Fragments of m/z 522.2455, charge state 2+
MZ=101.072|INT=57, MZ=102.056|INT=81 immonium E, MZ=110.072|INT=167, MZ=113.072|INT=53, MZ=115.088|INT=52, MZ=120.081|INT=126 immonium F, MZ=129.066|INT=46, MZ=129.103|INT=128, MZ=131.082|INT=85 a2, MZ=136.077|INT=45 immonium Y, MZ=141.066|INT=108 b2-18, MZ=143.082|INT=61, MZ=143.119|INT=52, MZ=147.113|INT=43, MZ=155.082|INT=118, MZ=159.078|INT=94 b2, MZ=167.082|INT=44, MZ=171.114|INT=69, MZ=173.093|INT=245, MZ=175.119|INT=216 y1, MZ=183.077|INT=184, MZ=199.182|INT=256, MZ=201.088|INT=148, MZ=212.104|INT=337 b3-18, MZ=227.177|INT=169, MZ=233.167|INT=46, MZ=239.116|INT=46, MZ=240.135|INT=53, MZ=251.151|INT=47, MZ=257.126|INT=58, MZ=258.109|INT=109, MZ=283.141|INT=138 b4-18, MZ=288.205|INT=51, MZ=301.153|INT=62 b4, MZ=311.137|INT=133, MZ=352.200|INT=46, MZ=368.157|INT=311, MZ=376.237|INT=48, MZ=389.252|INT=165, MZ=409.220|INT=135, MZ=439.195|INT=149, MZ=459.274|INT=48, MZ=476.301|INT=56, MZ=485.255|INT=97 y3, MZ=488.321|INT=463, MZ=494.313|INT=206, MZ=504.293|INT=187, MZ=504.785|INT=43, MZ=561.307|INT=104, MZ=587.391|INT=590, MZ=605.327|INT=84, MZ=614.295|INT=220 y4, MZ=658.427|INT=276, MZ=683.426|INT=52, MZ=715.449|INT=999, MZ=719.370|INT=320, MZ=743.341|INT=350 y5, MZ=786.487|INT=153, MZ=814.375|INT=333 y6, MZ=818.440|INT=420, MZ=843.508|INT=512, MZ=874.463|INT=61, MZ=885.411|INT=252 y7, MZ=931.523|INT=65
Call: GTAAEEFYR [99%]
PTMs: none
Calculated mass: 1042.4720 Da
Share of listed intensity explained: 24%
Bonds covered: 6 of 8
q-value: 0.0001
Protein: Type I phosphodiesterase / nucleotide pyrophosphatase (SAMN02745219_02527, A0A1M6J6Q6)
Protein positions: 127-135
Order not fixed by the main ion series: G1-T2, F7-Y8

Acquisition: The sample was obtained from Desulfofundulus sp. TPOSR. Sample conditions: strain: TPOSR (DSM 110707); genome: GCF_011393055.1; material: cells; treatment: lactate (20 mM) as electron donor; time: mid-exponential phase. The protease here was trypsin. Acquired on Orbitrap Exploris 480 with HCD.